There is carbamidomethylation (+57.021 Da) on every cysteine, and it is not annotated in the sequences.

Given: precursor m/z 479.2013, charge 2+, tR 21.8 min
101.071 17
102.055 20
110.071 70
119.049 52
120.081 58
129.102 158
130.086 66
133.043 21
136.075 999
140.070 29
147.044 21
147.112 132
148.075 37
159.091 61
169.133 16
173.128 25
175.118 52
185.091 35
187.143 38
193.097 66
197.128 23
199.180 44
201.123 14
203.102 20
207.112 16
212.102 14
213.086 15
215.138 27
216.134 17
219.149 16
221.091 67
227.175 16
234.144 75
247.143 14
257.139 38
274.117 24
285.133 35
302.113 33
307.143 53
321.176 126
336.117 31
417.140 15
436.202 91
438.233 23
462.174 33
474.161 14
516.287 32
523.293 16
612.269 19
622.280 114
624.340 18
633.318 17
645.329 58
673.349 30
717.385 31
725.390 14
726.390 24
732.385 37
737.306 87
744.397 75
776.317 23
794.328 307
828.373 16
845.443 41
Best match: YGDWDSSK
Confidence: near certain, 99%
Modified residues: none
Error: +0.5 ppm
Explained intensity: 66%
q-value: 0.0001
From protein: Radixin-like (LOC116303168, A0A6P8IQI0)
Measured neutral mass: 956.388 Da
Order not fixed by the main ion series: none
Labelled peaks: imm(Y) (136.075), y7 (794.328), y1-H2O (129.102), y1 (147.112), y3 (321.176), y5 (622.280), y4 (436.202), y6 (737.306), y2 (234.144), b2 (221.091), y1-NH3 (130.086), a2 (193.097), imm(W) (159.091), DW internal (302.113), b3 (336.117), DW-CO internal (274.117), y7-H2O (776.317), y2-H2O (216.134), DWD internal (417.140), GDWD internal (474.161)

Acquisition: Taxonomy: Actinia fragacea. The sample was digested using trypsin. Instrument | Q Exactive HF.